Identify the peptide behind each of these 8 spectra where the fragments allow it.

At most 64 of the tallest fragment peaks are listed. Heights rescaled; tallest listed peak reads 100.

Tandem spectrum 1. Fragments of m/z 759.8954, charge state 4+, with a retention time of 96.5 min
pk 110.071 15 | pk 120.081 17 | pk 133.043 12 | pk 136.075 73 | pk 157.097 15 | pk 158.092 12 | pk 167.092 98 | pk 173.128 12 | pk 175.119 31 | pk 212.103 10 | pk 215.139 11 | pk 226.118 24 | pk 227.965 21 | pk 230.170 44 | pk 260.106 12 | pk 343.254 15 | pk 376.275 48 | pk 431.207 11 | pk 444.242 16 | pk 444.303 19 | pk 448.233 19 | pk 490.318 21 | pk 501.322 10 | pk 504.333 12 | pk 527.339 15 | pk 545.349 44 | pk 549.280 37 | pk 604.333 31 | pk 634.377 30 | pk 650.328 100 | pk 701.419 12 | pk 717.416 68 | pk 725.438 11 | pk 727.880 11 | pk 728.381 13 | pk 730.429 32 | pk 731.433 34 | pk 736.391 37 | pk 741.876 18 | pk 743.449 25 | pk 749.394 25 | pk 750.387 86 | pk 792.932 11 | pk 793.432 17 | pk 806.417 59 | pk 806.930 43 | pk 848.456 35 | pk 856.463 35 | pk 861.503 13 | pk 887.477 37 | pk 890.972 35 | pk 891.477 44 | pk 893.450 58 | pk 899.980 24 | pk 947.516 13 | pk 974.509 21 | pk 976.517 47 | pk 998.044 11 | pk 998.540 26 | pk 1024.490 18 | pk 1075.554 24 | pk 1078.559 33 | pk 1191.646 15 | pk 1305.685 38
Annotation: 175.119: y1 +R, 448.233: y3 +C[Carbamidomethyl]L, 549.280: y4 +T, 650.328: y5 +T, 749.394: y6 +V, 806.417: y7 +G, 893.450: y8 +S, 1024.490: y9 +M, 343.254: b1 +[TMT6plex]-L, 444.303: b2 +T, 545.349: b3 +T, 743.449: b5 +PT, 1078.559: b8 +YGD, 1191.646: b9 +L, 1305.685: b10 +N, 750.387: b11++ +H[Carbamidomethyl], 806.930: b12++ +L, 856.463: b13++ +V, 899.980: b14++ +S, 158.092: y1-NH3, 431.207: y3-NH3, 527.339: b3-H2O, 725.438: b5-H2O, 741.876: b11-NH3++, 890.972: b14-H2O++, 947.516: b15-H2O++, 998.044: b16-H2O++, 998.540: b16-NH3++, 157.097: internal-GV, 215.139: internal-LT, 110.071: imm(H), 133.043: imm(C(cam)), 136.075: imm(Y), 230.170: tag ion, 891.477: b14-H2O++ iso1
Top candidate: [TMT6plex]-LTTPTYGDLNH[Carbamidomethyl]LVSLTMSGVTTC[Carbamidomethyl]LR
Assignment confidence: strong, 90%

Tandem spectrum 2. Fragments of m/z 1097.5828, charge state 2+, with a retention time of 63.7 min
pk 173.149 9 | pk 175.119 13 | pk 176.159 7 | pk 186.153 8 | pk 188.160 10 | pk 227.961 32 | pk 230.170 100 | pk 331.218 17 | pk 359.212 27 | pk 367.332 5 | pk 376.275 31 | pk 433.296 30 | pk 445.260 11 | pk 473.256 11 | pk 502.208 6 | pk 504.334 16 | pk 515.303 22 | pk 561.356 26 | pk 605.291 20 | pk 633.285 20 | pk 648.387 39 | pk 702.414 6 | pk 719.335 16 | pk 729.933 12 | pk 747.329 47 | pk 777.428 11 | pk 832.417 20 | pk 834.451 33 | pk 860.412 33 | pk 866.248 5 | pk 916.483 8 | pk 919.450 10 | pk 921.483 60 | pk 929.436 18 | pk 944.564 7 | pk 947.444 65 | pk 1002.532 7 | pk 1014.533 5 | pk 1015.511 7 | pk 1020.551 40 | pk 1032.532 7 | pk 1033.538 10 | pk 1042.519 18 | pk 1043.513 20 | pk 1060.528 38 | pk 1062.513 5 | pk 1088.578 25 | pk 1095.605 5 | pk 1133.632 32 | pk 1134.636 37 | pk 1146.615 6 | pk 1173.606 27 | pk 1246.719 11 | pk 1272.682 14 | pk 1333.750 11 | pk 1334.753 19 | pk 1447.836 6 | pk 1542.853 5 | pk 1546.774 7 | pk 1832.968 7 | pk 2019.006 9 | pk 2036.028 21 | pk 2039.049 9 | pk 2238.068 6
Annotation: 376.275: y1 +K[TMT6plex], 433.296: y2 +G, 504.334: y3 +A, 561.356: y4 +G, 648.387: y5 +S, 777.428: y6 +E, 834.451: y7 +G, 921.483: y8 +S, 1020.551: y9 +V, 1133.632: y10 +I, 1246.719: y11 +I, 1333.750: y12 +S, 359.212: b1 +[TMT6plex]-E, 473.256: b2 +N, 633.285: b3 +C[Carbamidomethyl], 747.329: b4 +N, 860.412: b5 +L, 947.444: b6 +S, 1060.528: b7 +I, 1173.606: b8 +I, 1272.682: b9 +V, 1002.532: y9-H2O, 929.436: b6-H2O, 1042.519: b7-H2O, 331.218: a1, 445.260: a2, 605.291: a3, 719.335: a4, 832.417: a5, 919.450: a6, 1032.532: a7, 1088.578: prec-NH3++, 502.208: internal-NC[Carbamidomethyl]NL, 230.170: tag ion, 1033.538: a7 iso1, 1043.513: b7-H2O iso1, 1134.636: y10 iso1, 1334.753: y12 iso1
Top candidate: [TMT6plex]-ENC[Carbamidomethyl]NLSIIVSGESGAGK[TMT6plex] with an M+1 precursor
Assignment confidence: very strong, 99%

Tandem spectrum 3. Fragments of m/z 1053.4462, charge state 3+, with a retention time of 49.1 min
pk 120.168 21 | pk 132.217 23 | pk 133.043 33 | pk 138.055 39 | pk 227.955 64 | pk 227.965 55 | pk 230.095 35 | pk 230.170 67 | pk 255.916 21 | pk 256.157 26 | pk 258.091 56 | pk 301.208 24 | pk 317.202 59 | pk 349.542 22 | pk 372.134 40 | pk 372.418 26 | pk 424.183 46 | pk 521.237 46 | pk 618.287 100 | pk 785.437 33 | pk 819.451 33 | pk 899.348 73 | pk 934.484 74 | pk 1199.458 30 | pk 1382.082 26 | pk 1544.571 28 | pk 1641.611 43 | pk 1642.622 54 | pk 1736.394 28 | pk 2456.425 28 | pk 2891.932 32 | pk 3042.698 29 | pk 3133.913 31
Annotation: 899.348: y7, 1199.458: y10 +NAD, 1544.571: y13 +C[Carbamidomethyl]GQ, 1641.611: y14 +P, 317.202: b1 +[TMT6plex]-S, 819.451: b6, 934.484: b7 +D, 372.134: internal-PC[Carbamidomethyl]N, 424.183: internal-PPND, 521.237: internal-PPPND, 618.287: internal-PPPPND, 133.043: imm(C(cam)), 230.170: tag ion, 1642.622: y14 iso1
Top candidate: [TMT6plex]-SPPPPNDPC[Carbamidomethyl]NPNPC[Carbamidomethyl]GQNADC[Carbamidomethyl]FAGEC[Carbamidomethyl]R with an M+1 precursor
Assignment confidence: strong, 90%

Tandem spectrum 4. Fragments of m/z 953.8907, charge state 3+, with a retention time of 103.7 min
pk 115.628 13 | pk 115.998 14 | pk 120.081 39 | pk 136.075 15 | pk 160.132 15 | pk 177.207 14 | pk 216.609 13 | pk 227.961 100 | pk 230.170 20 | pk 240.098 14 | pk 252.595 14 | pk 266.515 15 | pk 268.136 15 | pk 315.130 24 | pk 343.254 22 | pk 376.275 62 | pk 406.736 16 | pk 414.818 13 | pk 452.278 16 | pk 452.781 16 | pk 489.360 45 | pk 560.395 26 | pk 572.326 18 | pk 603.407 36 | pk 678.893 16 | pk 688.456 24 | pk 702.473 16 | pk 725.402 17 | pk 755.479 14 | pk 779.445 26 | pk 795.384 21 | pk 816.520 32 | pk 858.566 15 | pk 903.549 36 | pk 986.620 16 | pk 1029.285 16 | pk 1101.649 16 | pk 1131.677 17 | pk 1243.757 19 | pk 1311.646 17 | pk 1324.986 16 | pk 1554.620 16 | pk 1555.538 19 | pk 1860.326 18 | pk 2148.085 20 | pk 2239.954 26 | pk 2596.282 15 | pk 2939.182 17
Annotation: 376.275: y1 +K[TMT6plex], 489.360: y2 +L, 560.395: y3 +A, 688.456: y4 +Q, 858.566: y6 +AV, 986.620: y7 +Q, 1101.649: y8 +D, 343.254: b1 +[TMT6plex]-L, 603.407: b3 +LF, 702.473: b4 +V, 816.520: b5 +N, 903.549: b6 +S, 1243.757: b9 +INL, 315.130: internal-ENA, 120.081: imm(F), 230.170: tag ion
Top candidate: [TMT6plex]-LLFVNSINLENASLDQAVQALK[TMT6plex] with an M+1 precursor
Assignment confidence: strong, 90%

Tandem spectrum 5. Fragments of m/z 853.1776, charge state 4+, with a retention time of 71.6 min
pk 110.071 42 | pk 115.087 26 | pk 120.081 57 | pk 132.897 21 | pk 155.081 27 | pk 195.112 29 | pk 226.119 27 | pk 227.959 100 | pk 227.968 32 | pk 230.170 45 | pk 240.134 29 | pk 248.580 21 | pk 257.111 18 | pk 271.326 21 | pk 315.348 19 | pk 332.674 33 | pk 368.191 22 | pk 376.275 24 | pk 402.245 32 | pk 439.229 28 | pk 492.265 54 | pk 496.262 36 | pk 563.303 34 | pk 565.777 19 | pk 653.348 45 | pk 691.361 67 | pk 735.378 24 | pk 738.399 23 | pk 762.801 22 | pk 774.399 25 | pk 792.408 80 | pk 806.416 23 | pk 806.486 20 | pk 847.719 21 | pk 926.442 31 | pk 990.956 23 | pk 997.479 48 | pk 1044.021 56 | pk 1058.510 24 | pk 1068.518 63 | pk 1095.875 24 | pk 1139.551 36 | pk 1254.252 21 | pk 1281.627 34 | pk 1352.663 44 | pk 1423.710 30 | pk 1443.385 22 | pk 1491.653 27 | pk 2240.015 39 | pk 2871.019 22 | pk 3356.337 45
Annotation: 402.245: y3 +VQR, 653.348: y5 +NH, 926.442: y8 +GTD, 997.479: y9 +A, 1068.518: y10 +A, 1139.551: y11 +A, 1281.627: y13 +AA, 1352.663: y14 +A, 1423.710: y15 +A, 1044.021: y23++, 492.265: b2 +[TMT6plex]-FD, 563.303: b3 +A, 691.361: b4 +Q, 792.408: b5 +T, 774.399: b5-H2O, 155.081: internal-PG, 195.112: internal-PP, 226.119: internal-PGA, 240.134: internal-PAA, 110.071: imm(H), 120.081: imm(F), 230.170: tag ion
Top candidate: [TMT6plex]-FDAQTPGAFGTPPAAAANAAAAAAAAGTDNHVQR with an M+1 precursor
Assignment confidence: strong, 90%

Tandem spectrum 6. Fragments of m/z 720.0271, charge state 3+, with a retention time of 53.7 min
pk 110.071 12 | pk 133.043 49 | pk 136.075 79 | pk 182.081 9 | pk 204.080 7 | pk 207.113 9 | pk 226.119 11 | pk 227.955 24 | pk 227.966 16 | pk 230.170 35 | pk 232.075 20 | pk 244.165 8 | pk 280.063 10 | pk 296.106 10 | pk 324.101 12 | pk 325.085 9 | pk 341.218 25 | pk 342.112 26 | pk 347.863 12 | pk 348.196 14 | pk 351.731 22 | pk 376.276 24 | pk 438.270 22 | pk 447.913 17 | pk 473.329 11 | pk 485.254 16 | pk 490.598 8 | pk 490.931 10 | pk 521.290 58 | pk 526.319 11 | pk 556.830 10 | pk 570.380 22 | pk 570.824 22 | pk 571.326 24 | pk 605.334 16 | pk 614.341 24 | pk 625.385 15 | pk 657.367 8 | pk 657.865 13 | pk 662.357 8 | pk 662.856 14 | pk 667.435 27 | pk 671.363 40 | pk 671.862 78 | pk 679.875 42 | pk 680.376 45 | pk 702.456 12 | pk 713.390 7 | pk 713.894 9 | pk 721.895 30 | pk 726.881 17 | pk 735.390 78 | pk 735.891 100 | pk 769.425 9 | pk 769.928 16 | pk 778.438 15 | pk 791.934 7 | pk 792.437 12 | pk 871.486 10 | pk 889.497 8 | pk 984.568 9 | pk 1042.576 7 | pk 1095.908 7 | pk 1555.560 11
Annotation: 182.081: y1 +Y, 342.112: y2 +C[Carbamidomethyl], 702.456: b2 +[TMT6plex]-K[TMT6plex]D, 351.731: b2++, 521.290: b5++ +HSD, 570.824: b6++ +V, 614.341: b7++ +S, 671.363: b8++ +N, 735.390: b9++ +Q, 791.934: b10++ +L, 324.101: y2-H2O, 605.334: b7-H2O++, 662.357: b8-H2O++, 726.881: b9-NH3++, 110.071: imm(H), 133.043: imm(C(cam)), 136.075: imm(Y), 230.170: tag ion, 571.326: b6++ iso1, 735.891: b9++ iso1, 792.437: b10++ iso1
Top candidate: [TMT6plex]-K[TMT6plex]DHSDVSNQLYAC[Carbamidomethyl]Y
Assignment confidence: very strong, 99%

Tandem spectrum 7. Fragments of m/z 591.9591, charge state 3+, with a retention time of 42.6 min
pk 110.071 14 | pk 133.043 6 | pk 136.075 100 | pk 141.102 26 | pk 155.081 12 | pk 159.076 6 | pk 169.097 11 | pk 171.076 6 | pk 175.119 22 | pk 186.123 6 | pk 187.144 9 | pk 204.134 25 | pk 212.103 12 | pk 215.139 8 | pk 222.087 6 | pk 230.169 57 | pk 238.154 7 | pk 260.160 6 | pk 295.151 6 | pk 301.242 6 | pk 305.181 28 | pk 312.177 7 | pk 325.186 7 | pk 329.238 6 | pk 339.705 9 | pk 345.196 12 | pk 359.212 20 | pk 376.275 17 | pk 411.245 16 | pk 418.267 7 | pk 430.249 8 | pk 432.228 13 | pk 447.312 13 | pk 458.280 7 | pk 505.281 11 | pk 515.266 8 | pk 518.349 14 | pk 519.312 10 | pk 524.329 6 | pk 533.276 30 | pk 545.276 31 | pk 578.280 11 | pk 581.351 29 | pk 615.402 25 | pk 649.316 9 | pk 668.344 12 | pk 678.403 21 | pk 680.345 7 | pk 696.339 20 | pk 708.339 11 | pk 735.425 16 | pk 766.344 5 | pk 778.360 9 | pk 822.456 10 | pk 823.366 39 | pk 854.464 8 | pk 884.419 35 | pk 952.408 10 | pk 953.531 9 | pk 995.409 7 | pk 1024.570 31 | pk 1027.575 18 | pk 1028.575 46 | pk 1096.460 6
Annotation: 175.119: y1 +R, 312.177: y2 +H, 411.245: y3 +V, 524.329: y4 +I, 581.351: y5 +G, 678.403: y6 +P, 339.705: y6++, 735.425: y7 +G, 822.456: y8 +S, 359.212: b1 +[TMT6plex]-E, 545.276: b2 +E[Carbamidomethyl], 708.339: b3 +Y, 823.366: b4 +D, 952.408: b5 +E, 1096.460: b7 +SG, 295.151: y2-NH3, 680.345: a3, 212.103: internal-GPG, 325.186: internal-GPGI, 110.071: imm(H), 136.075: imm(Y), 230.169: tag ion
Top candidate: [TMT6plex]-EE[Carbamidomethyl]YDESGPGIVHR
Assignment confidence: moderate, 75%

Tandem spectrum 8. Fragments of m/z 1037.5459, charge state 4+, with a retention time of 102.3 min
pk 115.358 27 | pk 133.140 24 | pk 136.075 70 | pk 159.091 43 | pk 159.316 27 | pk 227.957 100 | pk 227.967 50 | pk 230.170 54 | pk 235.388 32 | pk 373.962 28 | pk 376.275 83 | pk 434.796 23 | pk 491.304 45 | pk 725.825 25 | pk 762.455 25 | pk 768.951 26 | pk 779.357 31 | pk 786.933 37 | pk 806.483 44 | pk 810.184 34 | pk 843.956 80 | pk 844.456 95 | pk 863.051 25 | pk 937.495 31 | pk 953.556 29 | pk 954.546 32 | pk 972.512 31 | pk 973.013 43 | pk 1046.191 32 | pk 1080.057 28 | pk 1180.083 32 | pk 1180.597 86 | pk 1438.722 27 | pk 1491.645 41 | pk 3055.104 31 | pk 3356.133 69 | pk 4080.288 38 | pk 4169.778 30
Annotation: 376.275: y1 +K[TMT6plex], 491.304: y2 +D, 806.483: y5 +TTI, 953.556: y6 +F, 786.933: b12++, 843.956: b13++ +N, 972.512: b15++ +WA, 1080.057: b18++ +SAG, 136.075: imm(Y), 159.091: imm(W), 230.170: tag ion, 844.456: b13++ iso1, 973.013: b15++ iso1
Top candidate: [TMT6plex]-ITVFSERDPANINWASAGAEYVVESTGVFTTIDK[TMT6plex] with an M+1 precursor
Assignment confidence: strong, 85%

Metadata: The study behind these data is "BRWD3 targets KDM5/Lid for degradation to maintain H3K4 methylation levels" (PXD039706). organism=Drosophila melanogaster. The sample: material: embryos; time: 18-24 h after egg laying; extract: anti-HA immunoprecipitation; mixed conditions: BRWD3-HA IP and Oregon-R control IP, 3 replicates each. Digestion protease: trypsin. Acquisition details: instrument Orbitrap Fusion, fragmentation HCD.